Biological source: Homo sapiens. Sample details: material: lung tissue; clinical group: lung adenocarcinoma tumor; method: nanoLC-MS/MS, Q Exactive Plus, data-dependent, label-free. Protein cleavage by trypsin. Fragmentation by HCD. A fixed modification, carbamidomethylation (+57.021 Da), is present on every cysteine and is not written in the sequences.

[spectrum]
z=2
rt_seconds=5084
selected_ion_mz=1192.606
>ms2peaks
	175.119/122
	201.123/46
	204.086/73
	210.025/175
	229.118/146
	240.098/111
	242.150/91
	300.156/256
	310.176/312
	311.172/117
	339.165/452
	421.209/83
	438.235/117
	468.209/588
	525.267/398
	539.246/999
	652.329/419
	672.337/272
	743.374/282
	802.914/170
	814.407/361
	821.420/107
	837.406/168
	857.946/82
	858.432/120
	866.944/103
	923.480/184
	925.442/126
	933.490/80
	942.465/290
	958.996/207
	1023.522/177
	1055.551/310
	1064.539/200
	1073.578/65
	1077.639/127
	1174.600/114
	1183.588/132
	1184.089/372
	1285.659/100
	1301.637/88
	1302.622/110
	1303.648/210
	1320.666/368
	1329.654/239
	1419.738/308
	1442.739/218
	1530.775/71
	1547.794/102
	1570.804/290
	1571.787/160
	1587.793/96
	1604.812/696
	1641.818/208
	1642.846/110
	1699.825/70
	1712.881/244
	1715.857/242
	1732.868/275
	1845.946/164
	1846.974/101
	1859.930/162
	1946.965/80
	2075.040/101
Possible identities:
1. (pyro)-QQVEALQGQVQHLQAAFSQYK	very strong
Elemental formula: C106H162N30O33
Intensity explained: 90%
Backbone bonds with an ion: 17 of 20
Source protein: Pulmonary surfactant-associated protein D (SFTPD, P35247)
Taxon: Homo sapiens
Observed mass: 2383.197 Da
Residues whose order the peaks leave open: Q1-Q2, Q11-H12, Y20-K21
Explained peaks:
mz,ion
201.123,int VE-CO
229.118,int VE
240.098,b2
242.150,int LQ
300.156,int VEA
310.176,y2
311.172,a3
339.165,b3
421.209,y3-NH3
438.235,y3
468.209,b4
525.267,y4
539.246,b5
652.329,b6
672.337,y5
743.374,y6
802.914,y14²⁺
814.407,y7
821.420,b15²⁺
837.406,b8
857.946,y15-H2O²⁺
858.432,y15-NH3²⁺
866.944,y15²⁺
923.480,y16²⁺
925.442,y8-NH3
942.465,y8
958.996,y17²⁺
1023.522,y18²⁺
1055.551,y9
1064.539,b10
1174.600,b11-H2O
1183.588,p-H2O²⁺
1184.089,p-NH3²⁺
1303.648,y11-NH3
1320.666,y11
1329.654,b12
1419.738,y12
1442.739,b13
1530.775,y13-NH3
1547.794,y13
1570.804,b14
1587.793,y14-NH3
1604.812,y14
1641.818,b15
1712.881,b16
1715.857,y15-NH3
1732.868,y15
1845.946,y16
1859.930,b17
1946.965,b18
2075.040,b19